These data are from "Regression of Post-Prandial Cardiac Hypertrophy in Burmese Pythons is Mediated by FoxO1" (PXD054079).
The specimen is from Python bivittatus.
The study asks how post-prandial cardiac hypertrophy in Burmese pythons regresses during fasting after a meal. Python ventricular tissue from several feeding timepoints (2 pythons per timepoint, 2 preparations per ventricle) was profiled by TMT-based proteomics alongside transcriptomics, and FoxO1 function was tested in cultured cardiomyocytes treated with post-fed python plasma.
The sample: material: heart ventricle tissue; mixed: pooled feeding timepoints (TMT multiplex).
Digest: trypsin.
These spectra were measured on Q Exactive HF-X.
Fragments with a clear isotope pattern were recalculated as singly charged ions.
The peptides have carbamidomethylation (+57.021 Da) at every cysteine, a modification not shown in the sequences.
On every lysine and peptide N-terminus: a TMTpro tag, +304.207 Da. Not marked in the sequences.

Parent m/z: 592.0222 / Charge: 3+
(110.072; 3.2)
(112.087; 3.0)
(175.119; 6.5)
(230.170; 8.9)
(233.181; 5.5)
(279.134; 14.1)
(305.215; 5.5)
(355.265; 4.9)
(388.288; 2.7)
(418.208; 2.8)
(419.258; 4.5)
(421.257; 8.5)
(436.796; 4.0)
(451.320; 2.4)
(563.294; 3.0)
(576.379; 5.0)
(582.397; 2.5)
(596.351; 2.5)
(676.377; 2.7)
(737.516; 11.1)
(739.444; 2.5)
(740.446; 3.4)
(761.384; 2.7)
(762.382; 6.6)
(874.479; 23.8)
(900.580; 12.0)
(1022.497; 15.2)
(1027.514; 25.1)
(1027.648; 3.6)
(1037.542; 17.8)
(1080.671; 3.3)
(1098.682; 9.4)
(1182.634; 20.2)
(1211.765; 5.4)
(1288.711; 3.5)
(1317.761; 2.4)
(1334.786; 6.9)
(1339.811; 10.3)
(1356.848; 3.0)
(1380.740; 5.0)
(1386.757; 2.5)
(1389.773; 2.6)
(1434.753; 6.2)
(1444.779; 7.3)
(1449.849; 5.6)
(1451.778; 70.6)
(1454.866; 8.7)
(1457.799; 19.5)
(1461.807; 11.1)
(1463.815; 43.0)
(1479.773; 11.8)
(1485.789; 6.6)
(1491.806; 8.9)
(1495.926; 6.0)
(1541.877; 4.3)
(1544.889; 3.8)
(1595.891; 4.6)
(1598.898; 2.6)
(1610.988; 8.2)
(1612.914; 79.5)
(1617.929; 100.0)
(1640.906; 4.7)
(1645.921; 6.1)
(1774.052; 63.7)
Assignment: KYPTLQRPY - 0.99
Modifications: only the fixed ones
Backbone bonds with an ion: 5 of 8
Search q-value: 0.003
Species: Python bivittatus
Observed mass: 1773.045 Da
Termini: one end was not made by the enzyme
Residues the ladder does not order: P3-T4, Q6-R7, P8-Y9
Fragment ions:
(110.072; 3.2) unknown
(112.087; 3.0) imm. R-NH3
(175.119; 6.5) unknown
(230.170; 8.9) unknown
(233.181; 5.5) unknown
(279.134; 14.1) y(2)+
(305.215; 5.5) cleaved tag
(355.265; 4.9) unknown
(388.288; 2.7) unknown
(418.208; 2.8) y(3)-NH3+
(419.258; 4.5) unknown
(421.257; 8.5) unknown
(436.796; 4.0) unknown
(451.320; 2.4) unknown
(563.294; 3.0) y(4)+
(576.379; 5.0) unknown
(582.397; 2.5) unknown
(596.351; 2.5) unknown
(676.377; 2.7) y(5)+
(737.516; 11.1) b(1)+
(739.444; 2.5) unknown
(740.446; 3.4) unknown
(761.384; 2.7) unknown
(762.382; 6.6) unknown
(874.479; 23.8) y(7)+
(900.580; 12.0) b(2)+
(1022.497; 15.2) unknown
(1027.514; 25.1) unknown
(1027.648; 3.6) unknown
(1037.542; 17.8) y(8)+
(1080.671; 3.3) b(4)-H2O+
(1098.682; 9.4) b(4)+
(1182.634; 20.2) unknown
(1211.765; 5.4) b(5)+
(1288.711; 3.5) unknown
(1317.761; 2.4) unknown
(1334.786; 6.9) unknown
(1339.811; 10.3) unknown
(1356.848; 3.0) unknown
(1380.740; 5.0) unknown
(1386.757; 2.5) unknown
(1389.773; 2.6) unknown
(1434.753; 6.2) unknown
(1444.779; 7.3) unknown
(1449.849; 5.6) unknown
(1451.778; 70.6) unknown
(1454.866; 8.7) unknown
(1457.799; 19.5) unknown
(1461.807; 11.1) unknown
(1463.815; 43.0) unknown
(1479.773; 11.8) unknown
(1485.789; 6.6) unknown
(1491.806; 8.9) unknown
(1495.926; 6.0) b(7)+
(1541.877; 4.3) unknown
(1544.889; 3.8) unknown
(1595.891; 4.6) unknown
(1598.898; 2.6) unknown
(1610.988; 8.2) unknown
(1612.914; 79.5) unknown
(1617.929; 100.0) unknown
(1640.906; 4.7) unknown
(1645.921; 6.1) unknown
(1774.052; 63.7) p+